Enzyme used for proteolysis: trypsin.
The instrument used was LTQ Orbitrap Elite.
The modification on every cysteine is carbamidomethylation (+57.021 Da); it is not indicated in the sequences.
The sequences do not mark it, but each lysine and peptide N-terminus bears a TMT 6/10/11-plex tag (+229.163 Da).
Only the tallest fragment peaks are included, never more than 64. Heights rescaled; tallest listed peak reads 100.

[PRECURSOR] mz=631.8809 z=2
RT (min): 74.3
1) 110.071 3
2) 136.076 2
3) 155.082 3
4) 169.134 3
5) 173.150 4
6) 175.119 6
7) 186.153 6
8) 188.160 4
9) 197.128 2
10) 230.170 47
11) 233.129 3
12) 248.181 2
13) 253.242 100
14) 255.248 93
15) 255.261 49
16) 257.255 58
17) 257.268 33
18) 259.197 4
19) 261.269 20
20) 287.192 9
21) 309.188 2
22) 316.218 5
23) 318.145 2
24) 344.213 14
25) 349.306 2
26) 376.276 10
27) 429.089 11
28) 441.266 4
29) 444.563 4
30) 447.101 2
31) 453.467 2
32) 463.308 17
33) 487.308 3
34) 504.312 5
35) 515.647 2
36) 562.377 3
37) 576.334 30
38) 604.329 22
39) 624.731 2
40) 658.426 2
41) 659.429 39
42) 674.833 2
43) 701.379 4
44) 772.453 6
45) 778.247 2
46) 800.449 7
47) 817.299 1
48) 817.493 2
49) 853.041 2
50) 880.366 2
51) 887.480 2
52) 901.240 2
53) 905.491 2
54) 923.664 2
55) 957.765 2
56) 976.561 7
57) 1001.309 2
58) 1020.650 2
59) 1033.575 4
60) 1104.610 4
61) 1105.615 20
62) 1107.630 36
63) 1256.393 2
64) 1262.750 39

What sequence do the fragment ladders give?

With m/z 631.8809 and charge 2+, the precursor has a neutral mass of 1261.747 Da.

The y series goes from the C-terminus, and its starting value is water plus a proton (19.018):
y1 376.276: +357.258 = K(+229.16)
y2 463.308: +87.032 = S
y3 562.377: +99.069 = V
y4 659.429: +97.052 = P
y(n) 976.561: +317.132 = a gap, perhaps M + W
How far from the last y ion to MH+? 286.19 = G with the terminal +229.16

b series (read from the N-terminus; start 1.007, a proton):
b1 287.192: +286.185 = G with the terminal +229.16
b2 344.213: +57.021 = G
b3 441.266: +97.053 = P
b4 604.329: +163.063 = Y
b5 701.379: +97.050 = P
b6 800.449: +99.070 = V
b7 887.480: +87.031 = S
Whole peptide (MH+, less water) minus the last b ion: 357.26 = K(+229.16)

The matched peptide is GGPYPVSK, calculated mass 1261.744 Da.

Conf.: 0.99
Fragment annotation: immonium Y 136.08, cleaved tag 230.17, a1 259.20, b1 287.19, a2 316.22, b2 344.21, y1 376.28, b3 441.27, y2 463.31, y3 562.38, a4 576.33, b4 604.33, y4 659.43, b5 701.38, a6 772.45, b6 800.45, b7 887.48, y7 976.56, precursor 1262.75